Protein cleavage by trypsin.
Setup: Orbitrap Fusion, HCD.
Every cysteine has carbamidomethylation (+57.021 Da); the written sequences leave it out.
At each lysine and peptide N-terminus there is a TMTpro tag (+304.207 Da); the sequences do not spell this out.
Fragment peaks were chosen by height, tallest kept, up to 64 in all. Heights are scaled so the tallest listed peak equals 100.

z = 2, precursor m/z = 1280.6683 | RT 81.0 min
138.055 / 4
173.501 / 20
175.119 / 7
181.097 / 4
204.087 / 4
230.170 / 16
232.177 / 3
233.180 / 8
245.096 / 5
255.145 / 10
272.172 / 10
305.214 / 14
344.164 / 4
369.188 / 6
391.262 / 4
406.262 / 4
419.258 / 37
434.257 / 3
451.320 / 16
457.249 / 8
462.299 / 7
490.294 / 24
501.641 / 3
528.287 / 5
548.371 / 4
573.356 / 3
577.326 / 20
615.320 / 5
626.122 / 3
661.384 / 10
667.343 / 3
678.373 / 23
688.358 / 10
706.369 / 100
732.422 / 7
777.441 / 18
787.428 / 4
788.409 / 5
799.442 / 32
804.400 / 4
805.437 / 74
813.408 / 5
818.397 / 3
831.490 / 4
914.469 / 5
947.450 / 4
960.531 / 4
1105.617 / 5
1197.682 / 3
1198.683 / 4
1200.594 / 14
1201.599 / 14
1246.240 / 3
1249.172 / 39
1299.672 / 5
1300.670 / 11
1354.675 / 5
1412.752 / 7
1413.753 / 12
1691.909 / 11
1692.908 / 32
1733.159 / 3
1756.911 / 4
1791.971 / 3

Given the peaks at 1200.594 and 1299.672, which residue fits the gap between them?
The gap amounts to 99.078; the matching residue is valine (V) at residue mass 99.068.

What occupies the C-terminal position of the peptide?
Arginine (R).

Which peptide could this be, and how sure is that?
NASEVPM[Oxidation]VLVGTQDAISAANPR
How sure: very strong

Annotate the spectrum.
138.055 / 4 [?]
173.501 / 20 [?]
175.119 / 7 [y1]
181.097 / 4 [?]
204.087 / 4 [?]
230.170 / 16 [?]
232.177 / 3 [?]
233.180 / 8 [?]
245.096 / 5 [internal-PM[Oxidation]]
255.145 / 10 [y2-17]
272.172 / 10 [y2]
305.214 / 14 [cleaved tag]
344.164 / 4 [internal-VPM[Oxidation]]
369.188 / 6 [y3-17]
391.262 / 4 [a1]
406.262 / 4 [?]
419.258 / 37 [b1]
434.257 / 3 [?]
451.320 / 16 [?]
457.249 / 8 [y4]
462.299 / 7 [a2]
490.294 / 24 [b2]
501.641 / 3 [?]
528.287 / 5 [y5]
548.371 / 4 [?]
573.356 / 3 [?]
577.326 / 20 [b3]
615.320 / 5 [y6]
626.122 / 3 [?]
661.384 / 10 [?]
667.343 / 3 [?]
678.373 / 23 [a4]
688.358 / 10 [b4-18]
706.369 / 100 [b4]
732.422 / 7 [?]
777.441 / 18 [a5]
787.428 / 4 [b5-18]
788.409 / 5 [b5-17]
799.442 / 32 [y8]
804.400 / 4 [?]
805.437 / 74 [b5]
813.408 / 5 [?]
818.397 / 3 [?]
831.490 / 4 [?]
914.469 / 5 [y9]
947.450 / 4 [?]
960.531 / 4 [?]
1105.617 / 5 [?]
1197.682 / 3 [b9-64]
1198.683 / 4 [b9-64 M+1]
1200.594 / 14 [y12]
1201.599 / 14 [y12 M+1]
1246.240 / 3 [?]
1249.172 / 39 [?]
1299.672 / 5 [y13]
1300.670 / 11 [?]
1354.675 / 5 [?]
1412.752 / 7 [y14]
1413.753 / 12 [?]
1691.909 / 11 [y17-64]
1692.908 / 32 [?]
1733.159 / 3 [?]
1756.911 / 4 [?]
1791.971 / 3 [?]

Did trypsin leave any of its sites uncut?
No missed cleavages.